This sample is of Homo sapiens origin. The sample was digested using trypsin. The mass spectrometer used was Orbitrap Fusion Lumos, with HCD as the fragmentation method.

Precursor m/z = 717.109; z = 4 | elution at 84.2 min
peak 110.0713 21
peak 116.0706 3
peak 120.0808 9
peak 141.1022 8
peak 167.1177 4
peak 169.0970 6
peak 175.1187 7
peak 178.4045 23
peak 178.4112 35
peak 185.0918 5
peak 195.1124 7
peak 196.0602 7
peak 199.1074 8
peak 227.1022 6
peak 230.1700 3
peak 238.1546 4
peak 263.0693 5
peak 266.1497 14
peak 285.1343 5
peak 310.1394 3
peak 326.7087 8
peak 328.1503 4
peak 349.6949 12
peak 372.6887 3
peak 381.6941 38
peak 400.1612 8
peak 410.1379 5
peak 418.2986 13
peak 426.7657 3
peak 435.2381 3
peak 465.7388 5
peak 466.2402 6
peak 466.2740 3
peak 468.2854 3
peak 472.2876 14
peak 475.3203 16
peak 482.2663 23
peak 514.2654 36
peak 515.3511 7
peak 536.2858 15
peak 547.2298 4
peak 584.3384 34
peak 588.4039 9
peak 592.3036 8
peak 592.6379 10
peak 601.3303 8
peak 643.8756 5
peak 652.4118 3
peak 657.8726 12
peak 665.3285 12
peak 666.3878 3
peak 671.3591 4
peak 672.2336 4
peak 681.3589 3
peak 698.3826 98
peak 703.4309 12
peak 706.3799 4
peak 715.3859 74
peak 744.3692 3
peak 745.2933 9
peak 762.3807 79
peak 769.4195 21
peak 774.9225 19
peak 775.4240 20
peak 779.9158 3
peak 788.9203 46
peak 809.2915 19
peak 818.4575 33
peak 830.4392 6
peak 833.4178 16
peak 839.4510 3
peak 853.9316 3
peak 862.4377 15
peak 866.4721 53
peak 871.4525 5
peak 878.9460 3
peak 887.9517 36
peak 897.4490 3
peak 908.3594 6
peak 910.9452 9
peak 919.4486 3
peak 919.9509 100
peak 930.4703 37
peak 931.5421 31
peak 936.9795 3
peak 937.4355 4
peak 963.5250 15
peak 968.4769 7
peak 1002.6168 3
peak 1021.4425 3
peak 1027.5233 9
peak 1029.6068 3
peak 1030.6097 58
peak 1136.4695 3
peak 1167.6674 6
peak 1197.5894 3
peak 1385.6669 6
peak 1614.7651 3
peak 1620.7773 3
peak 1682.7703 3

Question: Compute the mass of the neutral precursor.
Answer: Multiplying (m/z − 1.00728) by 4 gives a neutral mass of 2864.407 Da.

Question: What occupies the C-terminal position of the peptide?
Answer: R = arginine.

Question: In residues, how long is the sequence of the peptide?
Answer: Its length is 22 residues.

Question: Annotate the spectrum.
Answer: [(175.1187, "y1"), (435.2381, "y3"), (536.2858, "y4"), (665.3285, "y5"), (762.3807, "y6"), (381.6941, "y6^2"), (833.4178, "y7"), (930.4703, "y8"), (465.7388, "y8^2"), (1027.5233, "y9"), (514.2654, "y9^2"), (418.2986, "b1"), (475.3203, "b2"), (588.4039, "b3"), (703.4309, "b4"), (818.4575, "b5"), (931.5421, "b6"), (1030.6097, "b7"), (1167.6674, "b8"), (584.3384, "b8^2"), (657.8726, "b9^2"), (715.3859, "b10^2"), (788.9203, "b11^2"), (862.4377, "b12^2"), (919.9509, "b13^2"), (968.4769, "b14^2"), (472.2876, "y4-64"), (601.3303, "y5-64"), (698.3826, "y6-64"), (744.3692, "y6-18"), (349.6949, "y6-64^2"), (372.6887, "y6-18^2"), (769.4195, "y7-64"), (866.4721, "y8-64"), (963.5250, "y9-64"), (482.2663, "y9-64^2"), (706.3799, "b10-18^2"), (779.9158, "b11-18^2"), (910.9452, "b13-18^2"), (1002.6168, "a7"), (141.1022, "internal PA-28"), (167.1177, "internal PP-28"), (169.0970, "internal PA"), (195.1124, "internal PP"), (199.1074, "internal PE-28"), (227.1022, "internal PE"), (263.0693, "internal M(+15.99)D"), (266.1497, "internal PPA"), (285.1343, "internal HF"), (310.1394, "internal DPP"), (328.1503, "internal PET"), (400.1612, "internal HFD"), (410.1379, "internal DFM(+15.99)"), (547.2298, "internal HFDF"), (110.0713, "H immonium"), (120.0808, "F immonium")]

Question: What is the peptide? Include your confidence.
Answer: (+304.21)-LGIDDLVHFDFM(+15.99)DPPAPETLM(+15.99)R (0.99)

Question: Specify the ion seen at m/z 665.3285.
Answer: m/z 665.3285 is due to y5, that is, the last 5 residues (ETLMR), charge 1+.

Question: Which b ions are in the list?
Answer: b1, b2, b3, b4, b5, b6, b7, b8, b9, b10, b11, b12, b13 and b14.